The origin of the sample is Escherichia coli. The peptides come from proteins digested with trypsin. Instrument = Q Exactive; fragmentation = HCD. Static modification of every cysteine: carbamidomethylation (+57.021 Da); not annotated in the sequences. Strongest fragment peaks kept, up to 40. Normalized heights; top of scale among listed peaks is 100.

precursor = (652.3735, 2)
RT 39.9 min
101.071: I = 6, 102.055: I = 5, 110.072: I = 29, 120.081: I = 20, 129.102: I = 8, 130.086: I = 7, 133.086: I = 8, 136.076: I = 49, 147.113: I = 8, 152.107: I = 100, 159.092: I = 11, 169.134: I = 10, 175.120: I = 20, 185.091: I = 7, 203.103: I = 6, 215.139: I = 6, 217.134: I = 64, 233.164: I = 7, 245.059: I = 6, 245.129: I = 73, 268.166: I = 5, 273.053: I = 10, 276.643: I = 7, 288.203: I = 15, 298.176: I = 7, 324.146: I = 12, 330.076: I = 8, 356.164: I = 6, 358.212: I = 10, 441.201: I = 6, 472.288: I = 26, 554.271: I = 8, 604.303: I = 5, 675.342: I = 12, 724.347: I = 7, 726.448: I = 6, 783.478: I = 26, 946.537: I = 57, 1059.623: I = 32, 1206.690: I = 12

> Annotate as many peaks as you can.
y1 +R 175.120, y2 +L 288.203, y5 +K[Crotonyl]LE 726.448, y6 +G 783.478, y7 +Y 946.537, y8 +I 1059.623, y9 +F 1206.690, b2 +PF 245.129, b3 +I 358.212, a2 217.134, imm E 102.055, imm F 120.081, imm Y 136.076

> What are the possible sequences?
  PFIYGK[Crotonyl]LELR: good

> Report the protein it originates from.
DNA-directed RNA polymerase subunit beta' (rpoC, P0A8T8), residues 379 to 388.

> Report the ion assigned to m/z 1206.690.
Ion: y9. m/z: 1206.690. Corresponds to the last 9 residues (FIYGKLELR), charge 1+.

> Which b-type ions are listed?
b2 and b3.

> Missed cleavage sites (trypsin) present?
Missed sites: 0.